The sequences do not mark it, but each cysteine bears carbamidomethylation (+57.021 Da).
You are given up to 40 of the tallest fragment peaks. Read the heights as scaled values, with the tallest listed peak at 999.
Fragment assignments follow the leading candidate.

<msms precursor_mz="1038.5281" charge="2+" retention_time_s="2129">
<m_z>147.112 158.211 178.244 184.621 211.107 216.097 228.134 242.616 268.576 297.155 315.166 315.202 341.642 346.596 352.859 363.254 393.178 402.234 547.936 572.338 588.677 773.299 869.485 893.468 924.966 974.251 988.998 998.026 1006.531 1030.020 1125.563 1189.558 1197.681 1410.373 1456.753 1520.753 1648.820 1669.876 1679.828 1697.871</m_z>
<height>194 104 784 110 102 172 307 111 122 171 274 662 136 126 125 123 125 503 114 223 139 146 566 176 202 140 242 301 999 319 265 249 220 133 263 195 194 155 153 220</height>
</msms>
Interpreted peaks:
147.112 y1
315.202 y3
402.234 y4
572.338 y6
1520.753 y14
1648.820 y15
924.966 y17^2
988.998 y18^2
228.134 b2
315.166 b3
1189.558 b11
869.485 y8-H2O
1456.753 y14-CH4SO
211.107 b2-NH3
297.155 b3-H2O
1125.563 b11-CH4SO
1006.531 p-CH4SO^2
1030.020 p-NH3^2
216.097 internal QS
Rank 1: VQSLQGSDM(+15.99)ARW(+15.99)LGLSPAK, moderate
Neutral mass: 2075.042 Da

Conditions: Taxon: Prevotella intermedia ATCC 25611 = DSM 20706. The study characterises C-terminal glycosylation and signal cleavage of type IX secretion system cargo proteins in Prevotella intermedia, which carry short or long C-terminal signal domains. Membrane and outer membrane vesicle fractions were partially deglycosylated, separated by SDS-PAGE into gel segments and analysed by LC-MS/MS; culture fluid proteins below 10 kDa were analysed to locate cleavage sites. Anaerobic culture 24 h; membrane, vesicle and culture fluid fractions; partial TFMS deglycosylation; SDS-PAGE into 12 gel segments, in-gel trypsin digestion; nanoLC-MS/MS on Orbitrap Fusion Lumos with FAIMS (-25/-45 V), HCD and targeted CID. Sample conditions: strain: ATCC 25611; medium: brain-heart infusion and tryptic soy broth with hemin, vitamin K and cysteine; time: 24 h growth. The proteins underwent trypsin digestion. Spectra were acquired by HCD fragmentation; the instrument was Orbitrap Fusion Lumos.